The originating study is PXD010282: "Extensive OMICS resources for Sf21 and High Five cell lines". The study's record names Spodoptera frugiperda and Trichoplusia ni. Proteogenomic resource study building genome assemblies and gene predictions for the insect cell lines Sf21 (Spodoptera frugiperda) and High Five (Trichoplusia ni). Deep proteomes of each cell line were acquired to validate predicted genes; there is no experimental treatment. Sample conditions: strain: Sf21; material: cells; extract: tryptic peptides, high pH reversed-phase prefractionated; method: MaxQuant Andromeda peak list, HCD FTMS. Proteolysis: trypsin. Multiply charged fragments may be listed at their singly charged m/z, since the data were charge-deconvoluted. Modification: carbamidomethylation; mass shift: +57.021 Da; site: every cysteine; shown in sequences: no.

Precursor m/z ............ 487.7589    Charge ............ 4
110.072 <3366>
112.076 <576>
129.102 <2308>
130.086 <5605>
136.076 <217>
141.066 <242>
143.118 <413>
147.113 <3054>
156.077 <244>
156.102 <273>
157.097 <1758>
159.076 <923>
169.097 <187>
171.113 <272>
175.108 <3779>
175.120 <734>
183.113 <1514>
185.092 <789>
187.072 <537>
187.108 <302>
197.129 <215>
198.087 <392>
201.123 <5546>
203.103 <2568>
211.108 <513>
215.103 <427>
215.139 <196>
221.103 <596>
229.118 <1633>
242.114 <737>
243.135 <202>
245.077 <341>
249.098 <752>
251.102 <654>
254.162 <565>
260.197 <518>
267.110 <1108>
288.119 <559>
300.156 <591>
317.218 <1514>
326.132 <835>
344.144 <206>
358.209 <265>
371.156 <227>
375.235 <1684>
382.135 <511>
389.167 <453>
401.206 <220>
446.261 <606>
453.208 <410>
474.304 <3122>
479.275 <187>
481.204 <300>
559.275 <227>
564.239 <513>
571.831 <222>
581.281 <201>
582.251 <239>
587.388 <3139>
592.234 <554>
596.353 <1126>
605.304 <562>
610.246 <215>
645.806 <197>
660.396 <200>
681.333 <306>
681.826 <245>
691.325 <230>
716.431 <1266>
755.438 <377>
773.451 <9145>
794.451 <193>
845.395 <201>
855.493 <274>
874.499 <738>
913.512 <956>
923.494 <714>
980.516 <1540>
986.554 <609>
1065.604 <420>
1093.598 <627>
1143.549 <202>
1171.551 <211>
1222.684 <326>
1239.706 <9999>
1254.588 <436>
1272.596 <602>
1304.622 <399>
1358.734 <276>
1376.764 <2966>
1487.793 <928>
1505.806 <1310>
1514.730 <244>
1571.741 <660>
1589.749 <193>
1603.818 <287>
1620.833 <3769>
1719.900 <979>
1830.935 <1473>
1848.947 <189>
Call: VEVDEHPRPQTTIEGLK
Estimated probability: 99%
Not ruled out: none
Molecular formula: C84H138N24O29; Theoretical neutral mass: 1947.0062 Da; Mass error: +0.2 ppm; Matched intensity: 60%; Bond coverage: 13 of 16; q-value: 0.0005; Residues the ladder does not order: P9-T11, T12-I13
Fragment ions: immonium H = 110.072, y1-H2O = 129.102, y1-NH3 = 130.086, GL-CO internal = 143.118, y1 = 147.113, EG-CO internal = 159.076, GL internal = 171.113, TT-CO internal = 175.108, TT-H2O internal = 185.092, EG internal = 187.072, VD-CO internal = 187.108, TI-H2O internal = 197.129, a2 = 201.123, TT internal = 203.103, b2-H2O = 211.108, VD internal = 215.103, TI internal = 215.139, b2 = 229.118, IE internal = 243.135, DE internal = 245.077, EH-H2O internal = 249.098, PR internal = 254.162, y2 = 260.197, EH internal = 267.110, IEG internal = 300.156, y3 = 317.218, EVD-H2O internal = 326.132, EVD internal = 344.144, DEH internal = 382.135, TIEG internal = 401.206, y4 = 446.261, PRPQ internal = 479.275, VDEH internal = 481.204, y10(2+) = 571.831, y6 = 660.396, y9 = 986.554, y11-NH3 = 1222.684, y11 = 1239.706, y12 = 1376.764, y13-H2O = 1487.793, y13 = 1505.806, y14-NH3 = 1603.818, y14 = 1620.833, y15 = 1719.900, y16-H2O = 1830.935, y16 = 1848.947